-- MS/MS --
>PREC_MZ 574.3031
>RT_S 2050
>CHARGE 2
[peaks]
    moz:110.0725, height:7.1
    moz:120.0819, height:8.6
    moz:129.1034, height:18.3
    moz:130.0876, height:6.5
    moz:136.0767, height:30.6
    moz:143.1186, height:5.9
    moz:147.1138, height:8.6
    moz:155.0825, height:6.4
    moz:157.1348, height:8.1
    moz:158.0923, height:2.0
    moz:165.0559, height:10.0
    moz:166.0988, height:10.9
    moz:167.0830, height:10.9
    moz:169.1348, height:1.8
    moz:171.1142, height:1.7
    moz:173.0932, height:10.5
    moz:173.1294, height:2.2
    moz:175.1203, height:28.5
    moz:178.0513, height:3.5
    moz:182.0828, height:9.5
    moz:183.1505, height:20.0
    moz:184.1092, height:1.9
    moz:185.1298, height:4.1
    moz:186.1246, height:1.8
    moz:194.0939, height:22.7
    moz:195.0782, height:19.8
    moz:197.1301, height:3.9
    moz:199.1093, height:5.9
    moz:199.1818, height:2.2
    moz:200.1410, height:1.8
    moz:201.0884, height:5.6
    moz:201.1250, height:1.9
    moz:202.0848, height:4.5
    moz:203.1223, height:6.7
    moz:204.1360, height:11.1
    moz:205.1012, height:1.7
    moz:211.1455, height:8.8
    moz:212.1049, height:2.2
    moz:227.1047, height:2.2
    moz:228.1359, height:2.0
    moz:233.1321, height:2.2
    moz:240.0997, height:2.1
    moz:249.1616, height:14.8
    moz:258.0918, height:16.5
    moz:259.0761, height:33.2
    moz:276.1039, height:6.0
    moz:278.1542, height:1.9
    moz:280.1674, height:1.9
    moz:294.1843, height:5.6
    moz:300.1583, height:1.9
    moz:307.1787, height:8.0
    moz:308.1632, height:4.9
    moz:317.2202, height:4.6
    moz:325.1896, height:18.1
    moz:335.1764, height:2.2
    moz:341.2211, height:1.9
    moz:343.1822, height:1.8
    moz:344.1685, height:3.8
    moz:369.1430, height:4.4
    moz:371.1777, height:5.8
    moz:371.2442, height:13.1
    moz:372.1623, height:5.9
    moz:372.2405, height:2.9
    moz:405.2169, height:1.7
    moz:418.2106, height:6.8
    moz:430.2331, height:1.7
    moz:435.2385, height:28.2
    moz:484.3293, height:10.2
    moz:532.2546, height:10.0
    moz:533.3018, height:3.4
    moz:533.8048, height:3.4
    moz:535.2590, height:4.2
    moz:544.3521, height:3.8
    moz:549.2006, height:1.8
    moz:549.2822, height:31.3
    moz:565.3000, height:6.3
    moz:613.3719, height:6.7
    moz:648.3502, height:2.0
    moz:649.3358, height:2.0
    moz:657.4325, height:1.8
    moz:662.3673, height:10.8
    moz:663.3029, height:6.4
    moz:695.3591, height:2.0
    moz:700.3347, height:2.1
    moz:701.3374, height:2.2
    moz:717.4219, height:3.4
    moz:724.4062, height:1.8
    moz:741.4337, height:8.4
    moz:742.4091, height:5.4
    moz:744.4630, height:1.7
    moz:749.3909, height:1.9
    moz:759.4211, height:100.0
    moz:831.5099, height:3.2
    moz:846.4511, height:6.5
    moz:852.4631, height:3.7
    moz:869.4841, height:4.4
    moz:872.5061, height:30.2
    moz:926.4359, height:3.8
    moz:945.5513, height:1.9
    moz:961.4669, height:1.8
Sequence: QM(ox)LPINPYR
ID confidence: 99%
PTMs: oxidation on M2
Elemental formula: C51H82N14O14S
Calculated monoisotopic mass: 1146.5856 Da
Precursor mass error: +5.3 ppm
Backbone bonds with an ion: 6 of 8
From protein: Leucine-rich repeat transmembrane protein FLRT1 (FLRT1, Q9NZU1)
Observed mass: 1146.592 Da
Identified fragments:
  175.1203 y(1)
  435.2385 y(3)
  549.2822 y(4)
  662.3673 y(5)
  759.4211 y(6)
  872.5061 y(7)
  276.1039 b(2)
  158.0923 y(1)-NH3
  418.2106 y(3)-NH3
  532.2546 y(4)-NH3
  212.1049 b(2)-CH4SO
  258.0918 b(2)-H2O
  259.0761 b(2)-NH3
  325.1896 b(3)-CH4SO
  371.1777 b(3)-H2O
  372.1623 b(3)-NH3
  695.3591 b(6)-H2O
  565.3000 p-H2O++
  183.1505 LP-CO internal
  200.1410 IN-CO internal
  211.1455 LP internal
  228.1359 IN internal
  136.0767 imm. Y

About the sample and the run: Species sampled: Homo sapiens. Fragmentation by HCD.